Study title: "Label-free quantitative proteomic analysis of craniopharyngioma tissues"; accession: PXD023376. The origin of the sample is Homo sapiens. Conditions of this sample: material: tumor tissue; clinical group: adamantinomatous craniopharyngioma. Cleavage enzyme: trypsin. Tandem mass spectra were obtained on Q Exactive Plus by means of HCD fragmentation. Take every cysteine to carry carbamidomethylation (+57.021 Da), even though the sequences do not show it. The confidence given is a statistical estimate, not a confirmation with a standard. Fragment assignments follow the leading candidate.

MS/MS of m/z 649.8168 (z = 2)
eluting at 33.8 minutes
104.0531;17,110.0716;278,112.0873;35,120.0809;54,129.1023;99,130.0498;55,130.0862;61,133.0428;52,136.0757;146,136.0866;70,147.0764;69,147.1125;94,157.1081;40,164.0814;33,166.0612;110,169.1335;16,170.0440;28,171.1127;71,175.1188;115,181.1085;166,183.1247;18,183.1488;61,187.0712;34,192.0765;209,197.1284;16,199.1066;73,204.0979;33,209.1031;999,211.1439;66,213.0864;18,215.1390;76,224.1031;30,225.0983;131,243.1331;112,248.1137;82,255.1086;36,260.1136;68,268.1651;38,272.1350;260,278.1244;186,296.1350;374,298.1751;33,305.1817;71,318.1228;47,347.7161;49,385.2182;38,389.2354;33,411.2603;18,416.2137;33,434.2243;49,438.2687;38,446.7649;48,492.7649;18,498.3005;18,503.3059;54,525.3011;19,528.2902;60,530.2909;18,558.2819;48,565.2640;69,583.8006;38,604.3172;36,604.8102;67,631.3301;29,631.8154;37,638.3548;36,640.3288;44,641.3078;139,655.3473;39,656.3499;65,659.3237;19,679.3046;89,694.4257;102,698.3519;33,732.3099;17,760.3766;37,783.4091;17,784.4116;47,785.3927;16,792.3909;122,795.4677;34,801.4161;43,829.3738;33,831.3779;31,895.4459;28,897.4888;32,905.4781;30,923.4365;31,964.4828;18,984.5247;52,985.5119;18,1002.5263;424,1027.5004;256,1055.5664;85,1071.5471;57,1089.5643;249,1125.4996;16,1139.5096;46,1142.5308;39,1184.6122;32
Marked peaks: 175.12 (y1) | 732.31 (y5) | 831.38 (y6) | 1027.50 (y8) | 1142.53 (y9) | 272.14 (b2) | 638.35 (b6) | 801.42 (b7) | 964.48 (b8) | 157.11 (y1-18) | 318.12 (y2-17) | 1125.50 (y9-17) | 255.11 (b2-17) | 783.41 (b7-18) | 784.41 (b7-17) | 641.31 (precursor-17^2) | 112.09 (imm R-17) | 133.04 (imm C(cam)) | 136.08 (imm Y)
Interpretation: RDPVVAYYCR, 0.99
Modified residues: only the fixed ones | Error: -3.6 ppm | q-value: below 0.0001 | Species: Homo sapiens | Neutral mass: 1297.619 Da